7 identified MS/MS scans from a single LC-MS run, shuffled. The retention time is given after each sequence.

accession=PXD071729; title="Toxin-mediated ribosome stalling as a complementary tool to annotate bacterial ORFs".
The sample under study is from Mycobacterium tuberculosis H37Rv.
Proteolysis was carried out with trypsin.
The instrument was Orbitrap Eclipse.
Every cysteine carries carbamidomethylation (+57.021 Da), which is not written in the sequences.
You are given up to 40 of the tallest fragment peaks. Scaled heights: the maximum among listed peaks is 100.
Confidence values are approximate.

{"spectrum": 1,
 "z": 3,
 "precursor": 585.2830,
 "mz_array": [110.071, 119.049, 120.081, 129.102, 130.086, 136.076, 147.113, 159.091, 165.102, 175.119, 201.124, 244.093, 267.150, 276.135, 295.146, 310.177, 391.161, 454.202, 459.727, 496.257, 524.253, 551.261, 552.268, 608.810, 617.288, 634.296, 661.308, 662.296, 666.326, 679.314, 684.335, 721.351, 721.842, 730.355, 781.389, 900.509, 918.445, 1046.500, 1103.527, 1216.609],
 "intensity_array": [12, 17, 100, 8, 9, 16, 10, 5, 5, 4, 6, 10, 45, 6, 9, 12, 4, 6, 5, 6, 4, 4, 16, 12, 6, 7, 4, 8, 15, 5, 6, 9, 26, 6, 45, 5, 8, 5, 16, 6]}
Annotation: y1 +K at 147.113, y2 +Y at 310.177, y3 +W at 496.257, y5 +ST at 684.335, y6 +P at 781.389, y7 +H at 918.445, y7^2+ at 459.727, y9 +GA at 1046.500, y10 +G at 1103.527, y10^2+ at 552.268, y11 +L at 1216.609, y11^2+ at 608.810, y12^2+ +D at 666.326, y13^2+ +Q at 730.355, b2 +FF at 295.146, y1-18 at 129.102, y1-17 at 130.086, y13-18^2+ at 721.351, y13-17^2+ at 721.842, b5-17 at 634.296, a2 at 267.150, internal QD at 244.093, internal FQ at 276.135, internal FQD at 391.161, immonium H at 110.071, immonium F at 120.081, immonium Y at 136.076, immonium W at 159.091
Likeliest peptide: FFQDLGGAHPSTWYK [firm]
RT (min): 83.9

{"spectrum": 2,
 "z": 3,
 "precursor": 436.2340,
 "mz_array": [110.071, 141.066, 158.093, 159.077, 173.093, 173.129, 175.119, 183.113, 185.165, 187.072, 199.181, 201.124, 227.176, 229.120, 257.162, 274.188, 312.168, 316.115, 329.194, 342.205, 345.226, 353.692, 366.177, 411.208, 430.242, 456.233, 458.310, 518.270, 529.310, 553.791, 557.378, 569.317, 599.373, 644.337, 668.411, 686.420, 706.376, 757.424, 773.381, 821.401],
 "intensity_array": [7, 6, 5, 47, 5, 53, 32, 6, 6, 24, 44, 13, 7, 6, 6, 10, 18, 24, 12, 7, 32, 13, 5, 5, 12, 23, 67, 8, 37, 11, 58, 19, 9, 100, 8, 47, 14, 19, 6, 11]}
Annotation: y1 +R at 175.119, y4 +SHG at 456.233, y5 +L at 569.317, y6 +H at 706.376, y6^2+ at 353.692, y7 +D at 821.401, y7^2+ at 411.208, y9^2+ +TL at 518.270, y10^2+ +A at 553.791, b2 +SI at 201.124, y1-17 at 158.093, b2-18 at 183.113, a2 at 173.129, internal LDH at 366.177, immonium H at 110.071
Likeliest peptide: SIATLDHLSHGR [firm]
RT (min): 48.1

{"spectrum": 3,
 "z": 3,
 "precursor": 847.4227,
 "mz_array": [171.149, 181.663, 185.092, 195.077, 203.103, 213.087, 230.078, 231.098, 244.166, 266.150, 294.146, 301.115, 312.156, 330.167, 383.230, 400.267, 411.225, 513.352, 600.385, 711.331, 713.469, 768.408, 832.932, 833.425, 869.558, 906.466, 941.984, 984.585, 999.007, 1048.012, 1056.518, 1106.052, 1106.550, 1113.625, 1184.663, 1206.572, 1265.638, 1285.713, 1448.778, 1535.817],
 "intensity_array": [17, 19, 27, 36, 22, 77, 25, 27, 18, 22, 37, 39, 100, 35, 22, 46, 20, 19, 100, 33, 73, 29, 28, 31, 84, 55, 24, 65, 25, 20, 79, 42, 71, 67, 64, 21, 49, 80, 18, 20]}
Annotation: y2 +PK at 244.166, y3 +R at 400.267, y4 +I at 513.352, y5 +S at 600.385, y6 +I at 713.469, y8 +GV at 869.558, y9 +D at 984.585, y10 +E at 1113.625, y11 +A at 1184.663, y12 +T at 1285.713, y13 +Y at 1448.778, y14 +S at 1535.817, y14^2+ at 768.408, y15^2+ +E at 832.932, y16^2+ +F at 906.466, y17^2+ +A at 941.984, y18^2+ +N at 999.007, y19^2+ +D at 1056.518, y20^2+ +V at 1106.052, b2 +ET at 231.098, b3 +V at 330.167, y19-17^2+ at 1048.012, b2-18 at 213.087, b3-18 at 312.156, b4-18 at 411.225, b7-18 at 711.331, a2 at 203.103, internal DN at 230.078, internal DNA at 301.115, y20^2+ isotope at 1106.550
Likeliest peptide: ETVVDNAFESYTAEDGVISIRPK [firm]
RT (min): 94.1

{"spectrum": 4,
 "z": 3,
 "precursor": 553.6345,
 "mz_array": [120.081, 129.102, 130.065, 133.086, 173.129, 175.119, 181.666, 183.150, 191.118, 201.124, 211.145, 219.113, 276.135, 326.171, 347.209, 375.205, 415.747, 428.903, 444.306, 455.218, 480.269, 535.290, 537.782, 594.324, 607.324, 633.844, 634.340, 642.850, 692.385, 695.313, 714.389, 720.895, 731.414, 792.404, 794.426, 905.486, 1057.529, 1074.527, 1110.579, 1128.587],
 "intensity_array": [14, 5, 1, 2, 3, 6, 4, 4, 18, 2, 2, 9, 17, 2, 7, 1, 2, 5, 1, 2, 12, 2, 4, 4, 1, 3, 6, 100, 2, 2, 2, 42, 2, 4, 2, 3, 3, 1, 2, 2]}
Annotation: y1 +R at 175.119, y3 +LR at 444.306, y6 +TGE at 731.414, y7^2+ +V at 415.747, y8^2+ +E at 480.269, y9^2+ +D at 537.782, y10^2+ +I at 594.324, y11^2+ +P at 642.850, y12^2+ +V at 692.385, y13^2+ +G at 720.895, y14^2+ +F at 794.426, b2 +AF at 219.113, b3 +G at 276.135, b4 +V at 375.205, y6-17 at 714.389, y9-17 at 1057.529, y11-18^2+ at 633.844, y11-17^2+ at 634.340, a2 at 191.118, a4 at 347.209, internal VT-28 at 173.129, internal PI-28 at 183.150, internal VT at 201.124, internal PI at 211.145, internal PID at 326.171, internal PIDE at 455.218, immonium F at 120.081
Likeliest peptide: AFGVPIDEVTGELRR [firm]
RT (min): 92.7

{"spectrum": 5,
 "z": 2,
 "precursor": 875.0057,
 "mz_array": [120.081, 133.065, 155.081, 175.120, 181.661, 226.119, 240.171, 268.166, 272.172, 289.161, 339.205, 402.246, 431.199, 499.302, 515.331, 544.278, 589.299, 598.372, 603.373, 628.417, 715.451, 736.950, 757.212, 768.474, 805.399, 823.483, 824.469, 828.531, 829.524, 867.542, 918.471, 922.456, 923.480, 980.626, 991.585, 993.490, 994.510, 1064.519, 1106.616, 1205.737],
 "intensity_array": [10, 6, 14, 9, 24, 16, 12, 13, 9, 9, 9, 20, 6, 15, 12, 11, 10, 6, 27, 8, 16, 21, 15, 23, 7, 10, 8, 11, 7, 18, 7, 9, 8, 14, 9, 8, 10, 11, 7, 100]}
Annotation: y1 +R at 175.120, y3 +GG at 289.161, y4 +L at 402.246, y5 +P at 499.302, y6 +V at 598.372, y8 +GL at 768.474, y9 +V at 867.542, y10 +I at 980.626, y12 +PQ at 1205.737, y12^2+ at 603.373, y15^2+ +PGI at 736.950, b5 at 544.278, internal PG at 155.081, internal PQ at 226.119, internal PGI at 268.166, internal IPQ at 339.205, immonium F at 120.081
Likeliest peptide: FEPGIPQIVGLVPLGGR [firm]
RT (min): 111.5

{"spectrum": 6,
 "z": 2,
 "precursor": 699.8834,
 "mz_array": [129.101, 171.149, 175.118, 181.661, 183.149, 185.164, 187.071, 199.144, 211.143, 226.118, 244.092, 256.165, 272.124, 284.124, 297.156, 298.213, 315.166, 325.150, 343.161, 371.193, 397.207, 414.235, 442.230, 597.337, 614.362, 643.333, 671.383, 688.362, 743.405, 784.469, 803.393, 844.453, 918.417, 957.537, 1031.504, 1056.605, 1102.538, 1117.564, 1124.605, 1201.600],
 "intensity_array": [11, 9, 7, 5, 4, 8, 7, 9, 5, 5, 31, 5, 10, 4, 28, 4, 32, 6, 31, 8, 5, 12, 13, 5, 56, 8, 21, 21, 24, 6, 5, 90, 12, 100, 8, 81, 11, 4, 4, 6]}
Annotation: y1 +R at 175.118, y6 at 614.362, y7 +E at 743.405, y8 +T at 844.453, y9 +I at 957.537, y10 +V at 1056.605, b2 +AD at 187.071, b3 +G at 244.092, b4 +V at 343.161, b5 +V at 442.230, y6-17 at 597.337, b4-18 at 325.150, a4 at 315.166, a5 at 414.235, internal PL-28 at 183.149, internal PL at 211.143, internal GVV at 256.165, internal DGV at 272.124, internal DGVV at 371.193
Likeliest peptide: ADGVVITEPLAGTR [firm]
Likely also present: VVVAIDDPDTSLR (2+, m/z 700.38): b2 at 199.144, b3 at 298.213, y6 at 688.362, y7 at 803.393, y8 at 918.417, y9 at 1031.504, y10 at 1102.538, y11 at 1201.600
RT (min): 73.0

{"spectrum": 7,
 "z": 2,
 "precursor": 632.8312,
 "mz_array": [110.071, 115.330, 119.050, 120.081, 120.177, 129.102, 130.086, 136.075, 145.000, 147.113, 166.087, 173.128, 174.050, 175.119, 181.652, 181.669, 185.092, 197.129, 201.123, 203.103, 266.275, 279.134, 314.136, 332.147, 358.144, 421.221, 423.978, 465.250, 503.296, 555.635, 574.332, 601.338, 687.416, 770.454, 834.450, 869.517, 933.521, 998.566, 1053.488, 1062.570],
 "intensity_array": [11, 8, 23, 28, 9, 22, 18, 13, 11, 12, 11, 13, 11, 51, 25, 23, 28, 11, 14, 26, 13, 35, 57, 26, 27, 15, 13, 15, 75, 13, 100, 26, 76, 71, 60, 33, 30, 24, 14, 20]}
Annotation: y1 +R at 175.119, y5 at 503.296, y6 +A at 574.332, y7 +L at 687.416, y8 +M[Oxidation] at 834.450, y9 +V at 933.521, y10 +E at 1062.570, b2 +TT at 203.103, b3 +E at 332.147, y8-64 at 770.454, y9-64 at 869.517, y10-64 at 998.566, b2-18 at 185.092, b3-18 at 314.136, internal TV-28 at 173.128, internal TV at 201.123
Likeliest peptide: TTEVM[Oxidation]LAGATVR [firm]
RT (min): 57.9